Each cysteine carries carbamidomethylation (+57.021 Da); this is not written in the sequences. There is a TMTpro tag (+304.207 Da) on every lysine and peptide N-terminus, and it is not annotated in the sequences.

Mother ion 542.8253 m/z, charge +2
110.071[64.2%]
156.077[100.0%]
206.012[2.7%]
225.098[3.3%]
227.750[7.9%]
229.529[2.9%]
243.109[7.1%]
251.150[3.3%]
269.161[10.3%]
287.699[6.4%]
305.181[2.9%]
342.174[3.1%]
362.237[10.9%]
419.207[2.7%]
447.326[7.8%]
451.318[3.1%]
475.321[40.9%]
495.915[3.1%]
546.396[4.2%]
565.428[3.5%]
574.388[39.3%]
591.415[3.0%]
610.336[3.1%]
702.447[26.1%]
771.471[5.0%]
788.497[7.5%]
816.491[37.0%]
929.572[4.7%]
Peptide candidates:
1. GIVQNLH (near certain, 99%)
Elemental formula: C42[13C]7H82N12[15N]2O13
Calculated mass: 1083.6361 Da
Precursor mass error: -0.1 ppm
Bond coverage: 6 of 6
From protein: Sedoheptulokinase (SHPK, Q9UHJ6)
Residues: 405-411
Protein's organism: Homo sapiens
Stretches of unproven order: none
Annotated peaks:
ion	m/z
y1	156.08
immonium H	110.07
b2	475.32
b3	574.39
b5	816.49
b4	702.45
b1	362.24
y2	269.16
a2	447.33
a5	788.50
QN internal	243.11
b6	929.57
a3	546.40
y2-H2O	251.15
y5	610.34

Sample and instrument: Sample origin: Homo sapiens. The sample: material: cells. The proteins were cleaved with trypsin. Fragmentation = HCD.